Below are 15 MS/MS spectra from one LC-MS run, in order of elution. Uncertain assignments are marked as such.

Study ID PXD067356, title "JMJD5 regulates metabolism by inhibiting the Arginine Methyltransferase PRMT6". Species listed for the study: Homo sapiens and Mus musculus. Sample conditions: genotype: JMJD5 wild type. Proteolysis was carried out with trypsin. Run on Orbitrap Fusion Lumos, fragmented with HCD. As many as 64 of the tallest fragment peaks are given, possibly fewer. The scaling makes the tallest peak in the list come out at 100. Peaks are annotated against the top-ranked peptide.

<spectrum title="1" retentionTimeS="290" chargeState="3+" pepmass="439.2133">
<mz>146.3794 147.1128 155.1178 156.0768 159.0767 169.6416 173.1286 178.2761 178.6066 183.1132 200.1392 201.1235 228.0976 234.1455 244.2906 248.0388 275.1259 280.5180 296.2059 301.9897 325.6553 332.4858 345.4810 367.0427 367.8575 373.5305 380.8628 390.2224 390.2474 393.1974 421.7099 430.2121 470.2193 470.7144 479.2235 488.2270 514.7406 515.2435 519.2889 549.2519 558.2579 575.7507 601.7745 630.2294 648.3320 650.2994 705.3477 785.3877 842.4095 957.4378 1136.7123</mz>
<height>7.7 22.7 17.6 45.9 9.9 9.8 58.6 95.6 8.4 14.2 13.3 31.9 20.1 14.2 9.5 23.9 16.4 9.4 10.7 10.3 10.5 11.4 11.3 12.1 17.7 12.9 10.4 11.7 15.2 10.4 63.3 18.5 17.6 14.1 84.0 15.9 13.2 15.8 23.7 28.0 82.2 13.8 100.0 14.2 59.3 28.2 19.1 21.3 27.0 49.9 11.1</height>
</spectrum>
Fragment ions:
147.1128	y1
234.1455	y2
390.2474	y3
519.2889	y4
648.3320	y5
785.3877	y6
393.1974	y6^2
842.4095	y7
421.7099	y7^2
957.4378	y8
479.2235	y8^2
514.7406	y9^2
558.2579	y10^2
601.7745	y11^2
201.1235	b2
470.2193	y8-H2O^2
470.7144	y8-NH3^2
549.2519	y10-H2O^2
183.1132	b2-H2O
173.1286	a2
159.0767	SA internal
515.2435	y9^2 iso1
Ranking: {"LSSAN[Deamidated]GHEERSK": "secure"}
Backbone bonds with an ion: 11 of 11; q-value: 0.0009; Taxon: Homo sapiens

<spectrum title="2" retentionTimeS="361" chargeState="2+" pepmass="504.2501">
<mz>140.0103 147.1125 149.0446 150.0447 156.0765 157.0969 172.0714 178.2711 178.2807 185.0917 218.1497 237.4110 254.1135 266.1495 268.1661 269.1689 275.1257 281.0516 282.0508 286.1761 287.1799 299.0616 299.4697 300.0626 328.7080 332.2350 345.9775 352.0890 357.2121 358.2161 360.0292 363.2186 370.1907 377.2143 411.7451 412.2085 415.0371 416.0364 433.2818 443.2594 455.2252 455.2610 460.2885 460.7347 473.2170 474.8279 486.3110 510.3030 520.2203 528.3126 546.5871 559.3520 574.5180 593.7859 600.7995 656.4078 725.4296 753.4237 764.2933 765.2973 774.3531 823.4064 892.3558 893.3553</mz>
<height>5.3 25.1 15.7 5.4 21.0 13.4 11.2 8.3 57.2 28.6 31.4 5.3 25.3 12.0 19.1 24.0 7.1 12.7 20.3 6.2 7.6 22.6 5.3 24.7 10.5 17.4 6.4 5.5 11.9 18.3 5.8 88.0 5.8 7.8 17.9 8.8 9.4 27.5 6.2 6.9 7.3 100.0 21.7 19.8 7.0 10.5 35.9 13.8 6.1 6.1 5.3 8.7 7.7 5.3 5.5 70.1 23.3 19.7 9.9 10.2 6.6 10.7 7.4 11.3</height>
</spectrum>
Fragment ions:
147.1125	y1
332.2350	y3
460.2885	y4
559.3520	y5
656.4078	y6
328.7080	y6^2
823.4064	y7
412.2085	y7^2
460.7347	y8^2
185.0917	b2
352.0890	b3
443.2594	y4-NH3
725.4296	y7-H3PO4
363.2186	y7-H3PO4^2
411.7451	y8-H3PO4^2
254.1135	b3-H3PO4
157.0969	a2
455.2610	p-H3PO4^2
510.3030	PVQGK internal
Ranking: {"SPS[Phospho]PVQGKK": "secure"}
Backbone bonds with an ion: 7 of 8; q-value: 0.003; Taxon: Homo sapiens

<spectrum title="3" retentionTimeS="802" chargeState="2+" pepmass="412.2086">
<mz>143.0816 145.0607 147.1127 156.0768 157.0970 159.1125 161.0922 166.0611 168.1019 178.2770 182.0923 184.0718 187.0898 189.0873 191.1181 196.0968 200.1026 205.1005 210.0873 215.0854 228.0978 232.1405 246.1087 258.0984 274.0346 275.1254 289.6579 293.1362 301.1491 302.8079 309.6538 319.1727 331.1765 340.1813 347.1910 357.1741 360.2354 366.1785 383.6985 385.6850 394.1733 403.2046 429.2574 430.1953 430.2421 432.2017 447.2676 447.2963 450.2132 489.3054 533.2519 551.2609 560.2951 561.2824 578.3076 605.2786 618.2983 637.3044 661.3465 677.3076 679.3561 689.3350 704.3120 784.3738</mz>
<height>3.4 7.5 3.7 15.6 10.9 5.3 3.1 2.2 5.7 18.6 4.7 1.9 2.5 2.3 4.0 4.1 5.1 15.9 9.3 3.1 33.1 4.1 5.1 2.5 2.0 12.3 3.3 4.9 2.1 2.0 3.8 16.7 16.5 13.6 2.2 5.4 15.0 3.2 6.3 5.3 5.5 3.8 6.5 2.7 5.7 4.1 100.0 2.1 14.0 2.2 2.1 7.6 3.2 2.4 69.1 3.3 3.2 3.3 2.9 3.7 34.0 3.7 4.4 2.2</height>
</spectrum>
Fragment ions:
147.1127	y1
360.2354	y3
447.2676	y4
578.3076	y5
289.6579	y5^2
679.3561	y6
340.1813	y6^2
383.6985	y7^2
145.0607	b2
246.1087	b3
677.3076	b7
429.2574	y4-H2O
430.2421	y4-NH3
560.2951	y5-H2O
561.2824	y5-NH3
661.3465	y6-H2O
331.1765	y6-H2O^2
228.0978	b3-H2O
403.2046	p-H2O^2
161.0922	ST-CO internal
189.0873	ST internal
432.2017	MSGR internal
Ranking: {"GSTMSGRK": "secure"}
Backbone bonds with an ion: 6 of 7; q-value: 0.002; Cleavage: one end was not made by the enzyme

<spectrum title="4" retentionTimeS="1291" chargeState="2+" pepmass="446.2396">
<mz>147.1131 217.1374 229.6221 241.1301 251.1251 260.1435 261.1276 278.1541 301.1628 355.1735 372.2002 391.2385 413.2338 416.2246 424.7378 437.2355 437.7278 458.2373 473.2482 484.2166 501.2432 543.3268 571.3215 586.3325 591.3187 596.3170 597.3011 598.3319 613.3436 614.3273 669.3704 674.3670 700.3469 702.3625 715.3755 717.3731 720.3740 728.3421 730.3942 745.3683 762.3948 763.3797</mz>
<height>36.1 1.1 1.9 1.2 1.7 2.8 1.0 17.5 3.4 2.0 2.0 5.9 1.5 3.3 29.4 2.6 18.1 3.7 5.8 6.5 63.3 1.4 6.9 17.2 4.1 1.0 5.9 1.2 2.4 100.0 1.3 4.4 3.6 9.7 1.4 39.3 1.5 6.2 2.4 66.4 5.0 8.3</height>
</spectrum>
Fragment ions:
147.1131	y1
278.1541	y2
391.2385	y3
591.3187	y5
301.1628	b2
372.2002	b3
501.2432	b4
251.1251	b4^2
614.3273	b5
745.3683	b6
260.1435	y2-H2O
261.1276	y2-NH3
730.3942	y6-NH3
355.1735	b3-NH3
484.2166	b4-NH3
596.3170	b5-H2O
597.3011	b5-NH3
728.3421	b6-NH3
473.2482	a4
586.3325	a5
717.3731	a6
437.2355	p-H2O^2
437.7278	p-NH3^2
Ranking: {"[Carbamyl]-TRAELMK": "probable"}
Backbone bonds with an ion: 5 of 6; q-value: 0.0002

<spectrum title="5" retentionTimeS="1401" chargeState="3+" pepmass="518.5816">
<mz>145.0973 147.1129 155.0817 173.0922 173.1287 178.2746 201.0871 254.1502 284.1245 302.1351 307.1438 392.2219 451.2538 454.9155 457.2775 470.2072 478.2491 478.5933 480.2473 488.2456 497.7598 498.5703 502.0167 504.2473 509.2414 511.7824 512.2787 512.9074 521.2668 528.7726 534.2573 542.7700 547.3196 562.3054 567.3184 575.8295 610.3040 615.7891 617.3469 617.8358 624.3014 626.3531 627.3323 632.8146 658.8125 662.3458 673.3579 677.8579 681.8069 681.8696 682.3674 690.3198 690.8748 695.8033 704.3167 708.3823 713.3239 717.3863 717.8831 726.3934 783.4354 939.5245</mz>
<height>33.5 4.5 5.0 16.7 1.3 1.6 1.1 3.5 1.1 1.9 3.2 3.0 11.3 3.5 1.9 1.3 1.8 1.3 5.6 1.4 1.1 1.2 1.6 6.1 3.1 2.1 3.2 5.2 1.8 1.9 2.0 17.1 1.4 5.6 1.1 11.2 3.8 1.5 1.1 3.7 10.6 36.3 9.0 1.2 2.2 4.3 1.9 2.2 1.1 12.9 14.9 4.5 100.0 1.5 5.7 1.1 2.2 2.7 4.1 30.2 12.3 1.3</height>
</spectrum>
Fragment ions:
147.1129	y1
307.1438	y2
470.2072	y3
478.2491	b8^2
542.7700	b9^2
624.3014	b10^2
704.3167	b11^2
534.2573	b9-NH3^2
615.7891	b10-NH3^2
695.8033	b11-NH3^2
512.9074	p-NH3^3
Ranking: {"[Carbamyl]-RGC[Carbamidomethyl]PRTALEYC[Carbamidomethyl]K": "outside chance"}

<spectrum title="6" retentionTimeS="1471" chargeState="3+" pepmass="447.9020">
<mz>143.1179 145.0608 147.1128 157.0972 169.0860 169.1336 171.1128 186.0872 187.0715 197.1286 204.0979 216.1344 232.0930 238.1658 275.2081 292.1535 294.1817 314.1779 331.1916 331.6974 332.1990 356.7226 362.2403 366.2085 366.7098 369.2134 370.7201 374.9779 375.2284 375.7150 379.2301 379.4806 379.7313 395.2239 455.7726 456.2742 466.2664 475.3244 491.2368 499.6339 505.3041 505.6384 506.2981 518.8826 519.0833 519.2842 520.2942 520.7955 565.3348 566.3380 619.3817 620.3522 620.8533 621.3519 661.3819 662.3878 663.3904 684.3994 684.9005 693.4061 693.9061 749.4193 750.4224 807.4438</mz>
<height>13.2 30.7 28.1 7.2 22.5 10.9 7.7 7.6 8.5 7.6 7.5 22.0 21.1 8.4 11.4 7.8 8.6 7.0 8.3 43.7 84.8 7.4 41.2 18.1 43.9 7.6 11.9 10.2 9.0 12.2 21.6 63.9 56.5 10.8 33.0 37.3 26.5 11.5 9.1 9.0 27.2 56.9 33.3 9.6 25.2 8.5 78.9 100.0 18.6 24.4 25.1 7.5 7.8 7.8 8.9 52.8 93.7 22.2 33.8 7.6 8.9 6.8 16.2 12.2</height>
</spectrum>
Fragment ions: none made
Ranking: unidentified

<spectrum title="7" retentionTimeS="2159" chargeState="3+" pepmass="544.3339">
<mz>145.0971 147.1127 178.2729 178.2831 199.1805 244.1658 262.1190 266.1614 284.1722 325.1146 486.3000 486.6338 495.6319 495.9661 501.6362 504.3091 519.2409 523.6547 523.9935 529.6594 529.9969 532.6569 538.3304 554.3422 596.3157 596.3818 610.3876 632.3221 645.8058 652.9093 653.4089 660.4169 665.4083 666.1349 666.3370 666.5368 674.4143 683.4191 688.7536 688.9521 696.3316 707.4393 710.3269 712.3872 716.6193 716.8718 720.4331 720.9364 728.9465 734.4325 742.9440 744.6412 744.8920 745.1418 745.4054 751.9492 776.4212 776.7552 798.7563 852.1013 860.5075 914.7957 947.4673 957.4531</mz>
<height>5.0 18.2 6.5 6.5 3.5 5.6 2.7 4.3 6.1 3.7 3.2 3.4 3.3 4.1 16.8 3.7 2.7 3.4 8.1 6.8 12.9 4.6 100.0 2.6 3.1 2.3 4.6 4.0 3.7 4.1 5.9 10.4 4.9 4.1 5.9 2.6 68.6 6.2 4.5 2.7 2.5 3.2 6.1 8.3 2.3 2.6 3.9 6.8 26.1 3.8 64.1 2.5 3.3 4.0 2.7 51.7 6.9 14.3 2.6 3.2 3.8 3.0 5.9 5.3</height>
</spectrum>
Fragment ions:
147.1127	y1
284.1722	y2
554.3422	b4
653.4089	b5
504.3091	b8^2
610.3876	b10^2
674.4143	b11^2
742.9440	b12^2
266.1614	y2-H2O
860.5075	y7-NH3
728.9465	y12-H2O^2
665.4083	b11-H2O^2
734.4325	b12-NH3^2
538.3304	p-H2O^3
Ranking: {"[Carbamyl]-IQRLVTPRVLQHK": "favoured"}

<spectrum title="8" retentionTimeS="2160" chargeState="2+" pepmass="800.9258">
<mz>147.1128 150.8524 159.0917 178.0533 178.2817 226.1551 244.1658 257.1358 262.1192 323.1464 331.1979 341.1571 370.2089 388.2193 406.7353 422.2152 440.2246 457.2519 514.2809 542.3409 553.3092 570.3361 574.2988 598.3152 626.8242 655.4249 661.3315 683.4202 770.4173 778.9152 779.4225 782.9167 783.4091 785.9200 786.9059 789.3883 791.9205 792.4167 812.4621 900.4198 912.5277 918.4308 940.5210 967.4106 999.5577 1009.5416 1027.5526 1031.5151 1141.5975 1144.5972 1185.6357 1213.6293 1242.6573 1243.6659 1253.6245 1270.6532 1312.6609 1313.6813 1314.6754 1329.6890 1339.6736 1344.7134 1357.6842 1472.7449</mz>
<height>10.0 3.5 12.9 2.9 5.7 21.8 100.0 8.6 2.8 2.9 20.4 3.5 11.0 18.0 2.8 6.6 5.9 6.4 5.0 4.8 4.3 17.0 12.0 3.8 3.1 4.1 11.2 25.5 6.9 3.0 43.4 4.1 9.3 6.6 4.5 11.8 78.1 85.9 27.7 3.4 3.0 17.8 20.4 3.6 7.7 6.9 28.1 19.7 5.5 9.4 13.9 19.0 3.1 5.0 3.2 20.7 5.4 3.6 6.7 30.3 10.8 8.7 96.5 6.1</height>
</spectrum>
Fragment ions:
147.1128	y1
244.1658	y2
331.1979	y3
388.2193	y4
574.2988	y5
661.3315	y6
789.3883	y7
918.4308	y8
1031.5151	y9
1144.5972	y10
1243.6659	y11
1344.7134	y12
257.1358	b2
457.2519	b4
570.3361	b5
683.4202	b6
812.4621	b7
406.7353	b7^2
940.5210	b8
1027.5526	b9
514.2809	b9^2
1213.6293	b10
1270.6532	b11
1357.6842	b12
226.1551	y2-H2O
370.2089	y4-H2O
900.4198	y8-H2O
341.1571	b3-NH3
440.2246	b4-NH3
553.3092	b5-NH3
1009.5416	b9-H2O
598.3152	b10-H2O^2
1253.6245	b11-NH3
626.8242	b11-H2O^2
1339.6736	b12-H2O
542.3409	a5
655.4249	a6
912.5277	a8
999.5577	a9
1185.6357	a10
1242.6573	a11
1329.6890	a12
791.9205	p-H2O^2
792.4167	p-NH3^2
159.0917	immonium W
Ranking: {"[Carbamyl]-GRTVIIEQSWGSPK": "favoured"}

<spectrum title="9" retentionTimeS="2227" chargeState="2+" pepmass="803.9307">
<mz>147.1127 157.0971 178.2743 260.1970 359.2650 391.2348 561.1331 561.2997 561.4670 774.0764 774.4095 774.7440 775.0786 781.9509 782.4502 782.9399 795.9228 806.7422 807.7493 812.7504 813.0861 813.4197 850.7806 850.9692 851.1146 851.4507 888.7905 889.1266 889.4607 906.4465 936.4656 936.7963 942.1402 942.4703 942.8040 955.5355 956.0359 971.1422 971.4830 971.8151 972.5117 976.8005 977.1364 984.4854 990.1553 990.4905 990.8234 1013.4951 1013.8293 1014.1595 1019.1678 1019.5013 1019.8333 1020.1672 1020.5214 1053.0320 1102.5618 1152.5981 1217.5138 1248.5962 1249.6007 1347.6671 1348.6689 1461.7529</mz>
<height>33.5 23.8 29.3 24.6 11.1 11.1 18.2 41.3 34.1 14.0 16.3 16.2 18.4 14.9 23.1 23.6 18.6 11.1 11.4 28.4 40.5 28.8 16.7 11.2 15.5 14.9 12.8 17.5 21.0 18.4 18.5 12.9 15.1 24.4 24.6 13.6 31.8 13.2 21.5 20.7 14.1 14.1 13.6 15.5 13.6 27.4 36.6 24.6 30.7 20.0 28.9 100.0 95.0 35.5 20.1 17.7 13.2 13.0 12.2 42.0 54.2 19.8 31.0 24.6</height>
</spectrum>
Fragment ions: none made
Ranking: not identified

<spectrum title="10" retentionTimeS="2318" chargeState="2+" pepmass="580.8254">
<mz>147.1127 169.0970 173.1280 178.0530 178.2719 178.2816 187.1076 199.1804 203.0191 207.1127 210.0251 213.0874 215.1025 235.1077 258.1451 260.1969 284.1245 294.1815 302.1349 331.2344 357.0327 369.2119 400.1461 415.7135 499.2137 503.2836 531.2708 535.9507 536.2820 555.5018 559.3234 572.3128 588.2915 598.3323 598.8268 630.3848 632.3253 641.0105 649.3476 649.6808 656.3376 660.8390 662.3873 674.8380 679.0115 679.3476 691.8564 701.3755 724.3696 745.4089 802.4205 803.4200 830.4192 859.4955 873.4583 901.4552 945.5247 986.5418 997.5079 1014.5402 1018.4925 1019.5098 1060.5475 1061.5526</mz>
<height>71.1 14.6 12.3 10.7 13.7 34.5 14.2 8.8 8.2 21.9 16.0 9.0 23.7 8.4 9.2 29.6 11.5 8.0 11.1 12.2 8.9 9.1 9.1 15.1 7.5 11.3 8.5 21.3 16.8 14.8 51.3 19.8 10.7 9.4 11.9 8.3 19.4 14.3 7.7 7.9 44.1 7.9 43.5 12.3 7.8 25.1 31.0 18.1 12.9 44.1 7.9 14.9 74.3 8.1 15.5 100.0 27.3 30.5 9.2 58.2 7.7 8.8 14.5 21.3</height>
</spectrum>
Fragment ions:
147.1127	y1
260.1969	y2
331.2344	y3
630.3848	y6
531.2708	b4
588.2915	b5
701.3755	b6
830.4192	b7
415.7135	b7^2
901.4552	b8
1014.5402	b9
997.5079	b9-NH3
802.4205	a7
873.4583	a8
986.5418	a9
572.3128	p-NH3^2
Ranking: {"[Carbamyl]-SRLMGLEALK": "uncertain"}

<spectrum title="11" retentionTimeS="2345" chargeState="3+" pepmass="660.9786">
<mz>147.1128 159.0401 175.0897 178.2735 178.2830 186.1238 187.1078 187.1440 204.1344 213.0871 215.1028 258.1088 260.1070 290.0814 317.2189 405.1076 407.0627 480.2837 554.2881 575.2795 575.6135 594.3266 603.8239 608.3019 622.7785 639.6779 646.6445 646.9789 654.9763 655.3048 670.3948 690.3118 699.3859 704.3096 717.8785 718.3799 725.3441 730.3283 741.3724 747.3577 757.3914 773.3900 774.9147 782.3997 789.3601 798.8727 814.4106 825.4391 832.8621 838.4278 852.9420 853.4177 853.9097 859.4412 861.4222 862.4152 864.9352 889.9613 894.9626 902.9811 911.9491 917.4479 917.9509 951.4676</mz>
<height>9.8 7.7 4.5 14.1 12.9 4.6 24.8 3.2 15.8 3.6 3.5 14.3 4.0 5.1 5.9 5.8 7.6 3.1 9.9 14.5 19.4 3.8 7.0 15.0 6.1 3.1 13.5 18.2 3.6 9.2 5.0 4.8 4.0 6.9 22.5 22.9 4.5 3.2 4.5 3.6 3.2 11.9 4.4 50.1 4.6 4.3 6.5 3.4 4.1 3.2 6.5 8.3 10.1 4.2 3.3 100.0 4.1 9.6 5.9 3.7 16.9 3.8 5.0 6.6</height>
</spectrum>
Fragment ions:
147.1128	y1
204.1344	y2
317.2189	y3
480.2837	y4
594.3266	y5
757.3914	y6
814.4106	y7
951.4676	y8
554.2881	y9^2
603.8239	y10^2
717.8785	y12^2
782.3997	y13^2
862.4152	y14^2
575.2795	y14^3
911.9491	y15^2
608.3019	y15^3
159.0401	b1
258.1088	b2
832.8621	b13^2
186.1238	y2-H2O
187.1078	y2-NH3
773.3900	y13-H2O^2
853.4177	y14-H2O^2
853.9097	y14-NH3^2
654.9763	p-H2O^3
655.3048	p-NH3^3
260.1070	VC[Carbamidomethyl] internal
290.0814	C[Carbamidomethyl]E internal
405.1076	C[Carbamidomethyl]ED internal
575.6135	y14^3 iso1
718.3799	y12^2 iso1
Ranking: {"[Carbamyl]-DVC[Carbamidomethyl]EDLVRHGYNYLGK": "probable"}
Backbone bonds with an ion: 14 of 15; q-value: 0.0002

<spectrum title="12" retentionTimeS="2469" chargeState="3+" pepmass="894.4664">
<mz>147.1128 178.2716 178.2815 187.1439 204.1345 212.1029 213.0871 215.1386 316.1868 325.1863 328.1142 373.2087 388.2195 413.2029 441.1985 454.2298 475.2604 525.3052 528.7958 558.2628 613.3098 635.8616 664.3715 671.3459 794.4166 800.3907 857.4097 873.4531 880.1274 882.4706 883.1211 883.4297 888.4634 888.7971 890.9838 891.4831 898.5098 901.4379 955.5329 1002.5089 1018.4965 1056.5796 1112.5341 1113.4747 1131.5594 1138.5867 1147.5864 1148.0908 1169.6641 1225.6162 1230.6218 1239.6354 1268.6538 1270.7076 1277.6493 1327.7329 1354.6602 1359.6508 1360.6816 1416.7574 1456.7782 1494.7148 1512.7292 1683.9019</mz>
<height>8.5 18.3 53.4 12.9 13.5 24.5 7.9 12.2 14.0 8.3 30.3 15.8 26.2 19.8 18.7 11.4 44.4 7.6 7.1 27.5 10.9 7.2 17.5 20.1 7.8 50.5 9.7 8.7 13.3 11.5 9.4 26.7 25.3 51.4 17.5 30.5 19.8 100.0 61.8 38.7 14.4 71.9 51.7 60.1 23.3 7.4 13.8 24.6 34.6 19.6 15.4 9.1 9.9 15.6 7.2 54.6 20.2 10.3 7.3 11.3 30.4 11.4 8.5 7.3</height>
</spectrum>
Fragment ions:
147.1128	y1
204.1345	y2
388.2195	y4
898.5098	y9
955.5329	y10
1056.5796	y11
528.7958	y11^2
1169.6641	y12
1270.7076	y13
635.8616	y13^2
1327.7329	y14
664.3715	y14^2
1456.7782	y15
1683.9019	y17
890.9838	y18^2
558.2628	b5
671.3459	b6
800.3907	b7
901.4379	b8
1112.5341	b10
1225.6162	b11
613.3098	b11^2
1354.6602	b12
1512.7292	b14
1147.5864	b22^2
1239.6354	b24^2
882.4706	y18-NH3^2
883.4297	b8-H2O
1494.7148	b14-H2O
1138.5867	b22-H2O^2
1230.6218	b24-H2O^2
888.4634	p-H2O^3
888.7971	p-NH3^3
187.1439	TL-CO internal
212.1029	PN internal
215.1386	TL internal
316.1868	TLT internal
325.1863	PNL internal
373.2087	GTLT internal
454.2298	PNLE internal
891.4831	y18^2 iso1
1148.0908	b22^2 iso1
Ranking: {"[Carbamyl]-GSRVDIETPNLEGTLTGPRLGSPSGK": "favoured"}

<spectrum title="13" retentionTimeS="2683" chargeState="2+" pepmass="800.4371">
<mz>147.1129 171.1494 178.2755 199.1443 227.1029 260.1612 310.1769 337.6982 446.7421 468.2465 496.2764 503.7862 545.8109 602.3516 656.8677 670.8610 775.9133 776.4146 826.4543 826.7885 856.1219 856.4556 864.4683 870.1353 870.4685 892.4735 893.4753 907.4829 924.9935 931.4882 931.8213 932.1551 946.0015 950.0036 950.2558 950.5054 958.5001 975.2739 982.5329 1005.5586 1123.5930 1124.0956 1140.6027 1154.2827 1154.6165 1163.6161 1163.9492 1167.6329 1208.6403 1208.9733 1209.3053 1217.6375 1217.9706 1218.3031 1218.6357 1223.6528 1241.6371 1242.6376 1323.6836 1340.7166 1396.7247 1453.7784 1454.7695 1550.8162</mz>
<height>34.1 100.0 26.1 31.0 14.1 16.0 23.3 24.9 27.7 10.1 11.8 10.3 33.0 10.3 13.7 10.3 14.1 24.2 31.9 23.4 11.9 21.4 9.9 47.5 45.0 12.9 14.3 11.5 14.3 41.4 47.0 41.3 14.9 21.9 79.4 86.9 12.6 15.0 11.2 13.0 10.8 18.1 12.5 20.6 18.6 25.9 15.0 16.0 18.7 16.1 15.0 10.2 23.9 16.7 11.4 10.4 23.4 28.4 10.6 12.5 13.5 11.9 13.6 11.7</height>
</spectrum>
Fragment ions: none made
Ranking: none found

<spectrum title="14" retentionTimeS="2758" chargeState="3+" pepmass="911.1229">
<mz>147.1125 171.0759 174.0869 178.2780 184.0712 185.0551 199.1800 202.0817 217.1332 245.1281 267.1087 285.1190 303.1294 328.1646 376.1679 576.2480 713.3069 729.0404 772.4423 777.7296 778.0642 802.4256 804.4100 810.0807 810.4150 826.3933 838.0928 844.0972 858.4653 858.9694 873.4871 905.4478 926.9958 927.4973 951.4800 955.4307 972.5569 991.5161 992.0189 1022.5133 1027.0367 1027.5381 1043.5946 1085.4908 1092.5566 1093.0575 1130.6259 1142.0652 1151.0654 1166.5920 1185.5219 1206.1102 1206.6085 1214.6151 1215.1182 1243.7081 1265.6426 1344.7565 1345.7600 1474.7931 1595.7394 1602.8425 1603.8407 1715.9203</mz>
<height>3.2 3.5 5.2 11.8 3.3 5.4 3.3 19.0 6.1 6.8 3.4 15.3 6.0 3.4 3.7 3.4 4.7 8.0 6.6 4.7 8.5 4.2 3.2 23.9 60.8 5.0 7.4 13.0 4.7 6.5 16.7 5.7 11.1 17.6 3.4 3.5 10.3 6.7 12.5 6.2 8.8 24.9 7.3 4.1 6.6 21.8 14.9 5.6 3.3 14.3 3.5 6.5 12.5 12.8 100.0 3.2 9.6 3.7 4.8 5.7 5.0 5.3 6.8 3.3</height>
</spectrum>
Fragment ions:
147.1125	y1
772.4423	y6
873.4871	y7
972.5569	y8
1043.5946	y9
1130.6259	y10
1243.7081	y11
1344.7565	y12
1602.8425	y14
1715.9203	y15
858.4653	y15^2
926.9958	y16^2
991.5161	y17^2
1027.0367	y18^2
1092.5566	y19^2
1214.6151	y21^2
810.0807	y21^3
202.0817	b2
303.1294	b3
1206.1102	y21-NH3^2
184.0712	b2-H2O
185.0551	b2-NH3
285.1190	b3-H2O
1085.4908	b20-NH3^2
174.0869	a2
376.1679	PFM internal
576.2480	PFMAE internal
713.3069	PFMAEH internal
810.4150	y21^3 iso1
858.9694	y15^2 iso1
927.4973	y16^2 iso1
992.0189	y17^2 iso1
1027.5381	y18^2 iso1
1093.0575	y19^2 iso1
1206.6085	y21-NH3^2 iso1
1215.1182	y21^2 iso1
1345.7600	y12 iso1
1603.8407	y14 iso1
Ranking: {"NSTPFMAEHLEETLSAVTNNRQLK isolated at M+1": "secure"}
Backbone bonds with an ion: 16 of 23; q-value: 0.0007; Taxon: Homo sapiens

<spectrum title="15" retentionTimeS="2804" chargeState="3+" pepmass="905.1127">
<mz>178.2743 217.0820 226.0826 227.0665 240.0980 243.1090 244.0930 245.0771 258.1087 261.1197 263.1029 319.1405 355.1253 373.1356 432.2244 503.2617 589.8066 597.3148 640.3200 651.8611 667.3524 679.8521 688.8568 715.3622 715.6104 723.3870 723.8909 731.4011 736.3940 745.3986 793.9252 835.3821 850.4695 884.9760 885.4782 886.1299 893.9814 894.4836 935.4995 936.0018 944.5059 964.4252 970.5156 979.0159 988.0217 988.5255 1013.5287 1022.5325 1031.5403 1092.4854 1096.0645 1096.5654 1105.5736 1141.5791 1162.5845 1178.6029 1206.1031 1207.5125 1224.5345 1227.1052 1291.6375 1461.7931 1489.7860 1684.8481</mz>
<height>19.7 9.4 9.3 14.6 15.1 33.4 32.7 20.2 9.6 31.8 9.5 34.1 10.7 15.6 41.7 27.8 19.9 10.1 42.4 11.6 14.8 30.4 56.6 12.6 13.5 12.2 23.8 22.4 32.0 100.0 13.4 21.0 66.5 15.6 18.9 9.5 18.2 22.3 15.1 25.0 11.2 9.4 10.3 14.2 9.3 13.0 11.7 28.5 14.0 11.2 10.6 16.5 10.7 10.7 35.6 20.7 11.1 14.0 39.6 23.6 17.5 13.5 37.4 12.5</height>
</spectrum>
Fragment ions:
261.1197	y2
1224.5345	y11
319.1405	b2
432.2244	b3
503.2617	b4
640.3200	b5
1178.6029	b10
589.8066	b10^2
688.8568	b12^2
1489.7860	b13
745.3986	b13^2
793.9252	b14^2
850.4695	b15^2
893.9814	b16^2
944.5059	b17^2
988.0217	b18^2
1031.5403	b19^2
1162.5845	b21^2
1227.1052	b22^2
243.1090	y2-H2O
244.0930	y2-NH3
373.1356	y3-NH3
1207.5125	y11-NH3
679.8521	b12-H2O^2
736.3940	b13-H2O^2
884.9760	b16-H2O^2
885.4782	b16-NH3^2
935.4995	b17-H2O^2
936.0018	b17-NH3^2
979.0159	b18-H2O^2
1022.5325	b19-H2O^2
1096.0645	b20-H2O^2
1096.5654	b20-NH3^2
1461.7931	a13
217.0820	DE-CO internal
227.0665	DE-H2O internal
240.0980	EQ-H2O internal
245.0771	DE internal
258.1087	EQ internal
263.1029	FD internal
894.4836	b16^2 iso1
988.5255	b18^2 iso1
Ranking: {"[Carbamyl]-FQLAHPRSPTPTLPLSTSSFDEQN": "probable"}
Backbone bonds with an ion: 15 of 23; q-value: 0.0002; Taxon: Homo sapiens